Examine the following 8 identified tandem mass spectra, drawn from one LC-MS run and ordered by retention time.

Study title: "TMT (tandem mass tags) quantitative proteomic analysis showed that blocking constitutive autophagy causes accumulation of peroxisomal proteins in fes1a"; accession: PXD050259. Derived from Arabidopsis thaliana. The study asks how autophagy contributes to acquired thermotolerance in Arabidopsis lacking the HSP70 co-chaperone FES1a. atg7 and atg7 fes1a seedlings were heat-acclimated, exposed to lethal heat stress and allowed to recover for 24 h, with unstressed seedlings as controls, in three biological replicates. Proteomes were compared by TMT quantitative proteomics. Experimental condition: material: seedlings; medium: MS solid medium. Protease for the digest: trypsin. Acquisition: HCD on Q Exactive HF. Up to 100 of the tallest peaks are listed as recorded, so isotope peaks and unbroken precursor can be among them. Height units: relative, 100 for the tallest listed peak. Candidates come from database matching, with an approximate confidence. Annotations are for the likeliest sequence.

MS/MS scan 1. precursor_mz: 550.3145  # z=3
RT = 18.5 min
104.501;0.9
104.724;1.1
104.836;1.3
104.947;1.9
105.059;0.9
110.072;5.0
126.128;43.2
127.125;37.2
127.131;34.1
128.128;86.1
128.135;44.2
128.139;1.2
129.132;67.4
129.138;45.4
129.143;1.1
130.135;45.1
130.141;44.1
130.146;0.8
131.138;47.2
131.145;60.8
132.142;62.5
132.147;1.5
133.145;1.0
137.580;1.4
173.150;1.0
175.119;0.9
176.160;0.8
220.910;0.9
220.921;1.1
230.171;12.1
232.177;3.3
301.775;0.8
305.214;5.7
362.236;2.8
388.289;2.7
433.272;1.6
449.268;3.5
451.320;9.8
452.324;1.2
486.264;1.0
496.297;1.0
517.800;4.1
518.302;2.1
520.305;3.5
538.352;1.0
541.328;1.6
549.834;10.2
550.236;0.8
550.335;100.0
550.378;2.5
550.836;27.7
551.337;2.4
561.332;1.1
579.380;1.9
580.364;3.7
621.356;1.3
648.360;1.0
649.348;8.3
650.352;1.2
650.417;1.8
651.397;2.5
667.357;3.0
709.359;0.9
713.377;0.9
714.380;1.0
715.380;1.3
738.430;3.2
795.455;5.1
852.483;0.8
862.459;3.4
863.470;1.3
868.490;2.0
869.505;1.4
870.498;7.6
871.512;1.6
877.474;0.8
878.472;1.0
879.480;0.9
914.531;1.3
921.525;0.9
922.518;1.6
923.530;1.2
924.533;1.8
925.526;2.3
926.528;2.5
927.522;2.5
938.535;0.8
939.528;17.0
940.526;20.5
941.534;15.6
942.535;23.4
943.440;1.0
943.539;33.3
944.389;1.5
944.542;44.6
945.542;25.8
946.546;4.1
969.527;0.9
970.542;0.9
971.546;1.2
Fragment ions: 451.320 [y1+ +K(tmtpro)] | 579.380 [y2+ +Q] | 650.417 [y3+ +A] | 433.272 [b1+ +(tmtpro)-Q] | 561.332 [b2+ +Q] | 648.360 [b3+ +S] | 862.459 [b5+ +VD] | 110.072 [imm H] | 305.214 [whole tag] | 126.128 [tag reporter] | 127.125 [tag reporter] | 127.131 [tag reporter] | 128.128 [tag reporter] | 128.135 [tag reporter] | 128.139 [tag reporter] | 129.132 [tag reporter] | 129.138 [tag reporter] | 129.143 [tag reporter] | 130.135 [tag reporter] | 130.141 [tag reporter] | 130.146 [tag reporter] | 131.138 [tag reporter] | 131.145 [tag reporter] | 132.142 [tag reporter] | 132.147 [tag reporter] | 133.145 [tag reporter] | 452.324 [y1+ iso1] | 863.470 [b5+ iso1]
Call: (tmtpro)-QQSVDHAQK(tmtpro)
Probability correct: 0.90
Alternatives: none found
Formula: C58[13C]14H119N17[15N]4O22
Explained intensity: 59%
Cleavages seen: 7 of 8
Residues whose order the peaks leave open: V4-D5

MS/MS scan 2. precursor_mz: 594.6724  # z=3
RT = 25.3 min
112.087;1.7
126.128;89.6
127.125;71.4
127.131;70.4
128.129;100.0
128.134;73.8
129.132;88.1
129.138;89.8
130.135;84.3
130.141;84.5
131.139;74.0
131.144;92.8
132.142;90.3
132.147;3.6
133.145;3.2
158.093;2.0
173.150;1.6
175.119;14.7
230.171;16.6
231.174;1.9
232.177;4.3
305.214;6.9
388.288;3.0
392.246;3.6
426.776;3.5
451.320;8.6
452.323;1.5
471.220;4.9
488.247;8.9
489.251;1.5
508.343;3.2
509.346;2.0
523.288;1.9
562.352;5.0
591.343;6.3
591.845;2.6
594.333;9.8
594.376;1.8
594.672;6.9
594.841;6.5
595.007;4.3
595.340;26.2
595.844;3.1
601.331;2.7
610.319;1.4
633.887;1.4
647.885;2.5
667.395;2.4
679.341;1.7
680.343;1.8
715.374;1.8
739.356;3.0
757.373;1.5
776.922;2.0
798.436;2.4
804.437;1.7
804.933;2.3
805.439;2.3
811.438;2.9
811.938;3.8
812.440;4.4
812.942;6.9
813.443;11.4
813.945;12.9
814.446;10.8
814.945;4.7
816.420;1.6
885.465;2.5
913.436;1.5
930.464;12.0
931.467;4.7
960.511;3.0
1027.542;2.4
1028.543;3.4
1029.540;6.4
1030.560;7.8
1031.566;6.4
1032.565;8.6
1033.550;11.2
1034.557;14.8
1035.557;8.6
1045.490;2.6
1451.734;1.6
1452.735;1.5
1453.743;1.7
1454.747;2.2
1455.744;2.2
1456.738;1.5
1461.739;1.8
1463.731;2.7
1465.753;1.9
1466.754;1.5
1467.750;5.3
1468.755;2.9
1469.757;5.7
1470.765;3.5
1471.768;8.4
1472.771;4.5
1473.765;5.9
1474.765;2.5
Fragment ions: 175.119 [y1+ +R] | 488.247 [y4+ +PSE] | 601.331 [y5+ +L] | 715.374 [y6+ +N] | 816.420 [y7+ +T] | 930.464 [y8+ +N] | 1045.490 [y9+ +D] | 426.776 [b2++ +(tmtpro)-K(tmtpro)D] | 591.343 [b5++ +NTN] | 647.885 [b6++ +L] | 158.093 [y1-NH3+] | 471.220 [y4-NH3+] | 913.436 [y8-NH3+] | 594.672 [parent+++] | 112.087 [imm R-NH3] | 305.214 [whole tag] | 126.128 [tag reporter] | 127.125 [tag reporter] | 127.131 [tag reporter] | 128.129 [tag reporter] | 128.134 [tag reporter] | 129.132 [tag reporter] | 129.138 [tag reporter] | 130.135 [tag reporter] | 130.141 [tag reporter] | 131.139 [tag reporter] | 131.144 [tag reporter] | 132.142 [tag reporter] | 132.147 [tag reporter] | 133.145 [tag reporter] | 489.251 [y4+ iso1] | 591.845 [b5++ iso1] | 595.007 [parent+++ iso1] | 931.467 [y8+ iso1]
Call: (tmtpro)-K(tmtpro)DNTNLPSER
Probability correct: 0.99
Alternatives: none found
Formula: C63[13C]14H130N18[15N]4O25
Explained intensity: 78%
Cleavages seen: 7 of 9
Residues whose order the peaks leave open: P7-E9

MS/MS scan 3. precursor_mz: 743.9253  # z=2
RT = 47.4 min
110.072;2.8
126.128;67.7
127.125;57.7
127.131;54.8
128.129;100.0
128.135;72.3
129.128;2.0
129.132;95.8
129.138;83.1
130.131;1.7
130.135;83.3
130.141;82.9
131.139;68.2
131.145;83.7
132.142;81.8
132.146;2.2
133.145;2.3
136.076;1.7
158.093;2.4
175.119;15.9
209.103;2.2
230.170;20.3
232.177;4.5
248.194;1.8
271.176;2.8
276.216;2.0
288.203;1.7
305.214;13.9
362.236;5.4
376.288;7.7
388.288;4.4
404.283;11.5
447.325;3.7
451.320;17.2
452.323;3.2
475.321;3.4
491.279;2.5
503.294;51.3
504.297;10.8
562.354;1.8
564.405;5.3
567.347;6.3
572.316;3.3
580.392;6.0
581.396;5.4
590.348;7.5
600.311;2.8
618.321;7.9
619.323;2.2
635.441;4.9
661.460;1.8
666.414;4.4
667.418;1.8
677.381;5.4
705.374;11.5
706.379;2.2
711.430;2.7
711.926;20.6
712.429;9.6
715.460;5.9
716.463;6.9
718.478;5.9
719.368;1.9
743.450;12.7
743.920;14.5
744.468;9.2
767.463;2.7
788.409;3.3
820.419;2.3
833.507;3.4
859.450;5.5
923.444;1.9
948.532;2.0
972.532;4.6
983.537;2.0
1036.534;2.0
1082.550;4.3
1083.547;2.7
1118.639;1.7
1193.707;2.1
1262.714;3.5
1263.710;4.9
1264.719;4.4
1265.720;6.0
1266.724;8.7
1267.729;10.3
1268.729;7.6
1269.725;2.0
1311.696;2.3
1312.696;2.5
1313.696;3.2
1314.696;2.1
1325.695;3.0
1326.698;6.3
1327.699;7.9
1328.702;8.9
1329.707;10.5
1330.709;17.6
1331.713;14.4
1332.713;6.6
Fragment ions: 451.320 [y1+ +K(tmtpro)] | 564.405 [y2+ +L] | 635.441 [y3+ +A] | 362.236 [b1+ +(tmtpro)-G] | 475.321 [b2+ +I] | 590.348 [b3+ +D] | 705.374 [b4+ +D] | 923.444 [b6+ +M(ox)A] | 1036.534 [b7+ +L] | 718.478 [y4-CH4SO+] | 833.507 [y5-CH4SO+] | 948.532 [y6-CH4SO+] | 788.409 [b5-CH4SO+] | 859.450 [b6-CH4SO+] | 972.532 [b7-CH4SO+] | 447.325 [a2+] | 562.354 [a3+] | 677.381 [a4+] | 711.926 [parent-CH4SO++] | 305.214 [whole tag] | 126.128 [tag reporter] | 127.125 [tag reporter] | 127.131 [tag reporter] | 128.129 [tag reporter] | 128.135 [tag reporter] | 129.128 [tag reporter] | 129.132 [tag reporter] | 129.138 [tag reporter] | 130.131 [tag reporter] | 130.135 [tag reporter] | 130.141 [tag reporter] | 131.139 [tag reporter] | 131.145 [tag reporter] | 132.142 [tag reporter] | 132.146 [tag reporter] | 133.145 [tag reporter] | 452.323 [y1+ iso1] | 706.379 [b4+ iso1] | 712.429 [parent-CH4SO++ iso1]
Call: (tmtpro)-GIDDM(ox)ALK(tmtpro)
Probability correct: 0.90
Alternatives: none found
Formula: C52[13C]14H113N11[15N]4O20S
Explained intensity: 73%
Cleavages seen: 7 of 7
Residues whose order the peaks leave open: none

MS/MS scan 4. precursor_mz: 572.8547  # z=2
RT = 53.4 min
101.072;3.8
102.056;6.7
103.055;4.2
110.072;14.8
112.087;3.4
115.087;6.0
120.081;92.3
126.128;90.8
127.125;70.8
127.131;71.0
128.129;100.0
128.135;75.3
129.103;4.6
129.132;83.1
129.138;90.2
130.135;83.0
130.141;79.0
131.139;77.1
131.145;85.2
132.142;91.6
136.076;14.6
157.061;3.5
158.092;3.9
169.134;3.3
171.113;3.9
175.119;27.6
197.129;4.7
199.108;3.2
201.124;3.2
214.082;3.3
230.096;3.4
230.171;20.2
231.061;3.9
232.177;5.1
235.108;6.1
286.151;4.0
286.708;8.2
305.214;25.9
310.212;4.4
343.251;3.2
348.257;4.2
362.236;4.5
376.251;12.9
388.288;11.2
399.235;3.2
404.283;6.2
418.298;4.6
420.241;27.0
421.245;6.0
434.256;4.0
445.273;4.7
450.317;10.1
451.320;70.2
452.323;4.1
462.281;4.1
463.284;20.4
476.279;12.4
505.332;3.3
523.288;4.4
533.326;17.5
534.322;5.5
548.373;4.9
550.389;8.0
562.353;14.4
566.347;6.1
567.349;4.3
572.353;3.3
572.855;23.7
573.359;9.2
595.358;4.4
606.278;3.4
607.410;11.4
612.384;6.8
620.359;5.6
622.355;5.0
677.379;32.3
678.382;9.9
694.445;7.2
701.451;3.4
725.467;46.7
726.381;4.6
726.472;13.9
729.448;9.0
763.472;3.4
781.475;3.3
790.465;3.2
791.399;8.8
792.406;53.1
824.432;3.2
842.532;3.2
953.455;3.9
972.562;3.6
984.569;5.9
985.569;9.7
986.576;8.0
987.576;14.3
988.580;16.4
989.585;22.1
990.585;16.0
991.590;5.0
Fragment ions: 175.119 [y1+ +R] | 612.384 [y5+] | 725.467 [y6+ +L] | 420.241 [b1+ +(tmtpro)-D] | 533.326 [b2+ +L] | 729.448 [b4+ +PV] | 842.532 [b5+ +L] | 158.092 [y1-NH3+] | 286.151 [y2-NH3+] | 399.235 [y3-NH3+] | 595.358 [y5-NH3+] | 505.332 [a2+] | 701.451 [a4+] | 572.855 [parent++] | 101.072 [imm Q] | 112.087 [imm R-NH3] | 305.214 [whole tag] | 126.128 [tag reporter] | 127.125 [tag reporter] | 127.131 [tag reporter] | 128.129 [tag reporter] | 128.135 [tag reporter] | 129.132 [tag reporter] | 129.138 [tag reporter] | 130.135 [tag reporter] | 130.141 [tag reporter] | 131.139 [tag reporter] | 131.145 [tag reporter] | 132.142 [tag reporter] | 421.245 [b1+ iso1] | 573.359 [parent++ iso1] | 726.472 [y6+ iso1]
Call: (tmtpro)-DLPVLQR
Probability correct: 0.99
Alternatives: none found
Formula: C45[13C]7H90N12[15N]2O14
Explained intensity: 64%
Cleavages seen: 5 of 6
Residues whose order the peaks leave open: P3-V4

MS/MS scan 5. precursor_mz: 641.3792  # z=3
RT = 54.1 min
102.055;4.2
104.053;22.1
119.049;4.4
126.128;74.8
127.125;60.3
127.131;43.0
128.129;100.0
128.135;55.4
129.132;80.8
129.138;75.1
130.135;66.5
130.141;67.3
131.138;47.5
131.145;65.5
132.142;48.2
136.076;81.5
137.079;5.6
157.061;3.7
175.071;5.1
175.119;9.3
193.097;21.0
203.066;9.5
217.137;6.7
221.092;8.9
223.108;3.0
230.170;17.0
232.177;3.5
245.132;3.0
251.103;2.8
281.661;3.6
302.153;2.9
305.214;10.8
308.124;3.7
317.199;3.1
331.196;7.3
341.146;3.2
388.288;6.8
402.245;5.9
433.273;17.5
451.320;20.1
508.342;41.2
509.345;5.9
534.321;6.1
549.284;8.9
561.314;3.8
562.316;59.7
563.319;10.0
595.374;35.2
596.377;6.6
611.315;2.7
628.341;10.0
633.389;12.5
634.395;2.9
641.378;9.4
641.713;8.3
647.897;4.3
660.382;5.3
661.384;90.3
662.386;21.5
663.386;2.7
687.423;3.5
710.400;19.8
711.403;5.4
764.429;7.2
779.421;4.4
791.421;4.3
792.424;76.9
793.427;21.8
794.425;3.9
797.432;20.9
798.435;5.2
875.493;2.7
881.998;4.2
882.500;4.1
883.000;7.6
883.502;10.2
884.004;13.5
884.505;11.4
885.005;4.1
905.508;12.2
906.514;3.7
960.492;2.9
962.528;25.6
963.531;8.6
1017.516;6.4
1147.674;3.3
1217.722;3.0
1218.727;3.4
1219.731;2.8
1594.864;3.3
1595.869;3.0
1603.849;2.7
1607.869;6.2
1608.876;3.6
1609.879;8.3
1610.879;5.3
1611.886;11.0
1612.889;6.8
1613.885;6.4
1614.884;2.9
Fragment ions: 175.119 [y1+ +R] | 402.245 [y3+ +NI] | 628.341 [y5+ +PE] | 1147.674 [y7+ +SK(tmtpro)] | 687.423 [y9++ +LL] | 549.284 [b2+ +(tmtpro)-ED] | 647.897 [b6++] | 611.315 [y5-NH3+] | 641.378 [parent+++] | 102.055 [imm E] | 305.214 [whole tag] | 126.128 [tag reporter] | 127.125 [tag reporter] | 127.131 [tag reporter] | 128.129 [tag reporter] | 128.135 [tag reporter] | 129.132 [tag reporter] | 129.138 [tag reporter] | 130.135 [tag reporter] | 130.141 [tag reporter] | 131.138 [tag reporter] | 131.145 [tag reporter] | 132.142 [tag reporter] | 641.713 [parent+++ iso1]
Call: (tmtpro)-EDLLSK(tmtpro)PENIR
Probability correct: 0.90
Alternatives: none found
Formula: C72[13C]14H146N18[15N]4O26
Explained intensity: 48%
Cleavages seen: 5 of 10
Residues whose order the peaks leave open: E1-D2, S5-K6, P7-E8, N9-I10
Further peaks fit a co-eluting peptide: (tmtpro)-QEVMIGYSDSGK(tmtpro) [z=3] - 451.320 [y1+] | 508.342 [y2+] | 562.316 [b2+] | 595.374 [y3+] | 661.384 [b3+] | 710.400 [y4+] | 792.424 [b4+] | 797.432 [y5+] | 905.508 [b5+] | 960.492 [y6+] | 962.528 [b6+] | 1017.516 [y7+]

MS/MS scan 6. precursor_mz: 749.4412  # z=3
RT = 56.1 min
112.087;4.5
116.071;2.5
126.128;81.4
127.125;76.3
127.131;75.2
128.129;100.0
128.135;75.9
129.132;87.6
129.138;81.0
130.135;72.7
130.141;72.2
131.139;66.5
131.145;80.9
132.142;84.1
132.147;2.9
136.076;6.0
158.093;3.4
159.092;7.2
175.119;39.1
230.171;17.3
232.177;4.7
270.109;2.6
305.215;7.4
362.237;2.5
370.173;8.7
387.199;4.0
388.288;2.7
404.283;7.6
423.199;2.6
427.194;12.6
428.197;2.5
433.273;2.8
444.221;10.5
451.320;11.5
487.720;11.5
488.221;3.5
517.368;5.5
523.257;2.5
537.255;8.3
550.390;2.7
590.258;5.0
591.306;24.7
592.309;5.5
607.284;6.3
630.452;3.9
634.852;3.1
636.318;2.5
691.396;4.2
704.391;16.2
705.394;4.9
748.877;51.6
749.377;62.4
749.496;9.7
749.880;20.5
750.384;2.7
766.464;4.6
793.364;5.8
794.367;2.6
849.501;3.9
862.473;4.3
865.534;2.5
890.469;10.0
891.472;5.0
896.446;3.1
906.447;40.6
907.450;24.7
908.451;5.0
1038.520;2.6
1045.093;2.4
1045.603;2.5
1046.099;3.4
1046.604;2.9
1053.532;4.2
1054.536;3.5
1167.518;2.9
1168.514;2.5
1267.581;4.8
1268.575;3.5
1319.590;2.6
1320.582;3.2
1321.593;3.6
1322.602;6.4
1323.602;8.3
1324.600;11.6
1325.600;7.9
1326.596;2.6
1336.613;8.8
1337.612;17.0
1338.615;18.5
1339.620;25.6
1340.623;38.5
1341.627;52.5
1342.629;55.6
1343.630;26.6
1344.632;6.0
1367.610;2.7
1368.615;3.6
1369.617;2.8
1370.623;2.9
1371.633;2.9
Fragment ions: 451.320 [y1+ +K(tmtpro)] | 550.390 [y2+ +V] | 766.464 [y4+ +SE] | 865.534 [y5+ +V] | 433.273 [y5++] | 636.318 [b3+ +(tmtpro)-SED] | 634.852 [b6++ +K(tmtpro)EA] | 691.396 [b7++ +L] | 305.215 [whole tag] | 126.128 [tag reporter] | 127.125 [tag reporter] | 127.131 [tag reporter] | 128.129 [tag reporter] | 128.135 [tag reporter] | 129.132 [tag reporter] | 129.138 [tag reporter] | 130.135 [tag reporter] | 130.141 [tag reporter] | 131.139 [tag reporter] | 131.145 [tag reporter] | 132.142 [tag reporter] | 132.147 [tag reporter]
Call: (tmtpro)-SEDK(tmtpro)EALVSEVK(tmtpro)
Probability correct: 0.90
Alternatives: none found
Formula: C80[13C]21H171N17[15N]6O32
Explained intensity: 54%
Cleavages seen: 6 of 11
Residues whose order the peaks leave open: S1-D3, K4-A6, S9-E10

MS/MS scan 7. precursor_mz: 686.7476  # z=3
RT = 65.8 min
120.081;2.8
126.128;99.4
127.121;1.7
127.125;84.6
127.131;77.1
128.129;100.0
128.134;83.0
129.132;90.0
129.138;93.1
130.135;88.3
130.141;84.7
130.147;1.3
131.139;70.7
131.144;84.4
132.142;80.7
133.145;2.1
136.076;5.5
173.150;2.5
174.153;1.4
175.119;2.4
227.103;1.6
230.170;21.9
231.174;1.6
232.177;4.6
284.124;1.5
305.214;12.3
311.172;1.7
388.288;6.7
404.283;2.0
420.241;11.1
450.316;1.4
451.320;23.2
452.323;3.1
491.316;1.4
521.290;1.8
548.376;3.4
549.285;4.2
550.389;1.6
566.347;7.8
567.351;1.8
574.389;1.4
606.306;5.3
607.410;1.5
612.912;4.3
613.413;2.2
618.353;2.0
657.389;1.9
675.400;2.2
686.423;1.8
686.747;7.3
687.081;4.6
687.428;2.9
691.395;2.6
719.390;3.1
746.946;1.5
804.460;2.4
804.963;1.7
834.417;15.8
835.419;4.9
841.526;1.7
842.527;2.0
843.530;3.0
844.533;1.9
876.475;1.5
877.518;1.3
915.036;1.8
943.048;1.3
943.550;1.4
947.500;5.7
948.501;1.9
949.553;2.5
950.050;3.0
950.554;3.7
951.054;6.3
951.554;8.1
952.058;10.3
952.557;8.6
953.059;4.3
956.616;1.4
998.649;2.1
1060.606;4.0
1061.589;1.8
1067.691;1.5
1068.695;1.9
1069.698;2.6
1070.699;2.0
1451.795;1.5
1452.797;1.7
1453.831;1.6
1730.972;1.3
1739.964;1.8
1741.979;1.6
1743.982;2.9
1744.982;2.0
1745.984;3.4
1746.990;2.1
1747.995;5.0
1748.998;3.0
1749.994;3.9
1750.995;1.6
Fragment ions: 451.320 [y1+ +K(tmtpro)] | 566.347 [y2+ +D] | 998.649 [y3+ +K(tmtpro)] | 612.912 [y5++ +LL] | 420.241 [b1+ +(tmtpro)-D] | 549.285 [b2+ +E] | 606.306 [b3+ +G] | 719.390 [b4+ +I] | 834.417 [b5+ +D] | 947.500 [b6+ +L] | 746.946 [b8++ +LK(tmtpro)] | 804.460 [b9++ +D] | 491.316 [y3-NH3++] | 521.290 [a2+] | 691.395 [a4+] | 686.747 [parent+++] | 305.214 [whole tag] | 126.128 [tag reporter] | 127.121 [tag reporter] | 127.125 [tag reporter] | 127.131 [tag reporter] | 128.129 [tag reporter] | 128.134 [tag reporter] | 129.132 [tag reporter] | 129.138 [tag reporter] | 130.135 [tag reporter] | 130.141 [tag reporter] | 130.147 [tag reporter] | 131.139 [tag reporter] | 131.144 [tag reporter] | 132.142 [tag reporter] | 133.145 [tag reporter] | 452.323 [y1+ iso1] | 567.351 [y2+ iso1] | 613.413 [y5++ iso1] | 687.081 [parent+++ iso1] | 804.963 [b9++ iso1] | 835.419 [b5+ iso1] | 948.501 [b6+ iso1]
Call: (tmtpro)-DEGIDLLK(tmtpro)DK(tmtpro)
Probability correct: 0.99
Alternatives: none found
Formula: C73[13C]21H159N15[15N]6O28
Explained intensity: 86%
Cleavages seen: 9 of 9
Residues whose order the peaks leave open: none

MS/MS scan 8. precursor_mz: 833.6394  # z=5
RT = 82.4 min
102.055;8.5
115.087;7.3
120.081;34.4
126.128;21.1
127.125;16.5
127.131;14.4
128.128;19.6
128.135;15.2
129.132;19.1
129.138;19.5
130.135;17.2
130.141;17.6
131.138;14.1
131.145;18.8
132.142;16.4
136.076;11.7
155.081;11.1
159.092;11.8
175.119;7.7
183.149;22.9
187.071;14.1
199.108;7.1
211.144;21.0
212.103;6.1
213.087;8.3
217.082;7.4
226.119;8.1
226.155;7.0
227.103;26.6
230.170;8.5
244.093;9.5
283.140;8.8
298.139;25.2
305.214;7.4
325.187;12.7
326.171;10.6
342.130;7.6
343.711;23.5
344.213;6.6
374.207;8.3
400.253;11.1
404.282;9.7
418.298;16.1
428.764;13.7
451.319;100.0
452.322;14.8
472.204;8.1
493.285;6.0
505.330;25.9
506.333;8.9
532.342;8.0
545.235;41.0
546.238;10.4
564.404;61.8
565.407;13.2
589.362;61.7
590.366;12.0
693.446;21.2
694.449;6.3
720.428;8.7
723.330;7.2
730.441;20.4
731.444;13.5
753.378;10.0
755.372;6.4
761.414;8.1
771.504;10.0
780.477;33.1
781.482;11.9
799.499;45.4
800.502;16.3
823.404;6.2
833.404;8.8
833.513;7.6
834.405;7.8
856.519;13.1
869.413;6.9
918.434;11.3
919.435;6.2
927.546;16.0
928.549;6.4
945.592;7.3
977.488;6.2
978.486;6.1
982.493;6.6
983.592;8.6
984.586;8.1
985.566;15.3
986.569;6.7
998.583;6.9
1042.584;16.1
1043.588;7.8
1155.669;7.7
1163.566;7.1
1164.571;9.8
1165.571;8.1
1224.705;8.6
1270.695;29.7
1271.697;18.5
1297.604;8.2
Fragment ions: 451.319 [y1+ +K(tmtpro)] | 564.404 [y2+ +L] | 693.446 [y3+ +E] | 780.477 [y4+ +S] | 927.546 [y5+ +F] | 998.583 [y6+ +A] | 418.298 [b1+ +(tmtpro)-I] | 532.342 [b3+ +GG] | 589.362 [b4+ +G] | 799.499 [b6+ +PL] | 856.519 [b7+ +G] | 985.566 [b8+ +E] | 1042.584 [b9+ +G] | 1155.669 [b10+ +L] | 1270.695 [b11+ +D] | 771.504 [a6+] | 155.081 [int GP] | 183.149 [int PL-CO] | 187.071 [int GE] | 199.108 [int PE-CO] | 211.144 [int PL] | 212.103 [int GGP] | 213.087 [int DP] | 217.082 [int SE] | 227.103 [int PE] | 244.093 [int GEG] | 283.140 [int PGGA] | 298.139 [int PEA] | 325.187 [int PLN] | 326.171 [int LDP] | 342.130 [int EDP] | 374.207 [int PLY] | 545.235 [int PGGAFD] | 102.055 [imm E] | 120.081 [imm F] | 136.076 [imm Y] | 305.214 [whole tag] | 126.128 [tag reporter] | 127.125 [tag reporter] | 127.131 [tag reporter] | 128.128 [tag reporter] | 128.135 [tag reporter] | 129.132 [tag reporter] | 129.138 [tag reporter] | 130.135 [tag reporter] | 130.141 [tag reporter] | 131.138 [tag reporter] | 131.145 [tag reporter] | 132.142 [tag reporter] | 452.322 [y1+ iso1] | 546.238 [int PGGAFD iso1] | 565.407 [y2+ iso1] | 590.366 [b4+ iso1] | 694.449 [y3+ iso1] | 781.482 [y4+ iso1] | 800.502 [b6+ iso1] | 928.549 [y5+ iso1] | 986.569 [b8+ iso1] | 1043.588 [b9+ iso1] | 1271.697 [b11+ iso1]
Call: (tmtpro)-IGGGPLGEGLDPLYPGGAFDPLNLAEDPEAFSELK(tmtpro)
Probability correct: 0.99
Alternatives: none found
Formula: C178[13C]14H293N39[15N]4O59
Explained intensity: 75%
Cleavages seen: 15 of 34
Residues whose order the peaks leave open: P5-L6, P12-E29